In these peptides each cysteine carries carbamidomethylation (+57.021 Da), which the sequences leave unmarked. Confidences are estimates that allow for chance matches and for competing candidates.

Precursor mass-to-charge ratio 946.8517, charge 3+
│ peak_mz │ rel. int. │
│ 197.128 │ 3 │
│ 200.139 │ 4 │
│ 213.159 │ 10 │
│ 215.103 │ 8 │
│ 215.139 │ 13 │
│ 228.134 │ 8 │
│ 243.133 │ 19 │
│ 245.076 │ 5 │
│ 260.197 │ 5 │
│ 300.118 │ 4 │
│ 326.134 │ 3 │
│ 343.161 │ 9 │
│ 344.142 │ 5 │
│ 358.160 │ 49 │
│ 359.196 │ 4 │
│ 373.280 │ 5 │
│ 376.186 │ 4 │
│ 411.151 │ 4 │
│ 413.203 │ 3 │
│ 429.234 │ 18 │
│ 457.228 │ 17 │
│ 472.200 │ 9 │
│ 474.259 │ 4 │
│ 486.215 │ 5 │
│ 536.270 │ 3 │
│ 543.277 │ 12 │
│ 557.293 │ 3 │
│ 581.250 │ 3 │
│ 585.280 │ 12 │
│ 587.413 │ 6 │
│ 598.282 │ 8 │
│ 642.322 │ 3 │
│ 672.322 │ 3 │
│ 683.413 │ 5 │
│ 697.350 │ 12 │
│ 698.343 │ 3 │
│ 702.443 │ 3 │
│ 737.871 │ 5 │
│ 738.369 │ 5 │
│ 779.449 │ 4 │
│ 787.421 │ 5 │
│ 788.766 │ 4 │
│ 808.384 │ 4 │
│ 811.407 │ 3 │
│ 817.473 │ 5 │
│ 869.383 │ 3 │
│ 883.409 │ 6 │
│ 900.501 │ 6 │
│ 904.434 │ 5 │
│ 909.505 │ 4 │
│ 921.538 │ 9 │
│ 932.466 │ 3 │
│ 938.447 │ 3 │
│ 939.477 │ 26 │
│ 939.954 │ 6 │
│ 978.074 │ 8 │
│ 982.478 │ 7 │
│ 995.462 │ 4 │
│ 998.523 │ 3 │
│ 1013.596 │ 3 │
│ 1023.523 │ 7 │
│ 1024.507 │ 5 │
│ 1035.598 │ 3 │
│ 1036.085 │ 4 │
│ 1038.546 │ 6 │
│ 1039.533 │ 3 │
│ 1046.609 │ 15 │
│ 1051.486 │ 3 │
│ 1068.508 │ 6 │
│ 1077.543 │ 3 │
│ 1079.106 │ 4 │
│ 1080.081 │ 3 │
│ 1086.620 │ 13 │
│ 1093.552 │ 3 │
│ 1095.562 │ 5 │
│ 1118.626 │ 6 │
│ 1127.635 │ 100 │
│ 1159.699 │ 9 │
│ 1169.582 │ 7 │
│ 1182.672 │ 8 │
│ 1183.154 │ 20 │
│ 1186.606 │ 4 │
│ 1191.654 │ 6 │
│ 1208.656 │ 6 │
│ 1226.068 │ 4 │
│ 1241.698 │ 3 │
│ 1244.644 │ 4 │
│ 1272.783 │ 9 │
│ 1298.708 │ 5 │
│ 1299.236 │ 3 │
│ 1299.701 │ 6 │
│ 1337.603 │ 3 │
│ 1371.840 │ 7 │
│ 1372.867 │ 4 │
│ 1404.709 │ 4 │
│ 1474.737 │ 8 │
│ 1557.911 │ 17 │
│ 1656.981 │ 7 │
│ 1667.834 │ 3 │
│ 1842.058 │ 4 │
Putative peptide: IEDVQPSDLGQVGEVLITKDDTLLLK
Probability: 99%
Also possible: n/a
PTMs: none; Chemical formula: C125H212N30O44; Calculated monoisotopic mass: 2837.5274 Da; Error: +2.1 ppm; Matched intensity: 60%; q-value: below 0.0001; Species: Nasonia vitripennis; Order not shown by the fragments: I1-E2, G10-Q11, G13-E14, T18-K19, T22-L23, L25-K26
Ion assignments: 1127.64 y21++ | 358.16 b3 | 1183.15 y22-NH3++ | 243.13 b2 | 429.23 a4 | 1557.91 y14 | 457.23 b4 | 1046.61 y9 | 215.14 a2 | 585.28 b5 | 213.16 int. VL | 921.54 y17++ | 1159.70 y10 | 1272.78 y11 | 343.16 int. DVQ | 598.28 int. PSDLGQ | 978.07 y18++ | 1182.67 y22-H2O++ | 215.10 int. DV | 228.13 int. VQ | 1371.84 y12 | 1656.98 y15 | 1191.65 y22++ | 1118.63 y21-H2O++ | 587.41 y5 | 260.20 y2 | 245.08 int. ED | 817.47 y7 | 373.28 y3 | 1298.71 y24++ | 300.12 int. PSD | 1079.11 y20++ | 779.45 y14++ | 1842.06 y17 | 200.14 int. VQ-CO | 557.29 a5 | 702.44 y6 | 1035.60 y19++ | 413.20 int. PSDL

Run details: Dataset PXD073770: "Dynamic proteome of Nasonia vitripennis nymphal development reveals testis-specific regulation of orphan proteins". Material from Nasonia vitripennis was analysed. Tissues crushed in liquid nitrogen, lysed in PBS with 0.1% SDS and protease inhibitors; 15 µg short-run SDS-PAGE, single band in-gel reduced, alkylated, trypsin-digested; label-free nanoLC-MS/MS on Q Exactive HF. Enzymatic digestion was performed using trypsin. Acquisition was done on Q Exactive HF.